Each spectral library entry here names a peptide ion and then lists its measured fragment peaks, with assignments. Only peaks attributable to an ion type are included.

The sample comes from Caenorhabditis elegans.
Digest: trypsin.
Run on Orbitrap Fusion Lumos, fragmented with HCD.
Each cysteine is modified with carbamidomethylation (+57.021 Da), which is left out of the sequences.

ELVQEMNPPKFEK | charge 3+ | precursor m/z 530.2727
129.10 14 y1-H2O
147.11 12 y1
215.14 54 a2
243.14 28 b2
258.15 23 y2-H2O
357.18 12 internal VQE
373.22 16 y6(2+)
551.27 11 y9-H2O(2+)
615.31 42 y10-H2O(2+)
615.80 58 y10-NH3(2+)
624.31 19 y10(2+)
631.36 38 y5-NH3
648.38 25 y5
745.43 100 y6
859.47 26 y7
990.52 20 y8
1119.56 19 y9
ID confidence: 99%

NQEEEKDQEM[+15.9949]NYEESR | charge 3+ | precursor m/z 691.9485
226.08 68 b2-NH3
243.11 50 b2
262.15 60 y2
391.20 41 y3
502.22 28 y4-H2O
520.24 100 y4
683.31 59 y5
722.80 51 y11(2+)
797.34 60 y6
843.35 42 y13-NH3(2+)
916.37 76 y14(2+)
1316.50 33 y10
ID confidence: 99%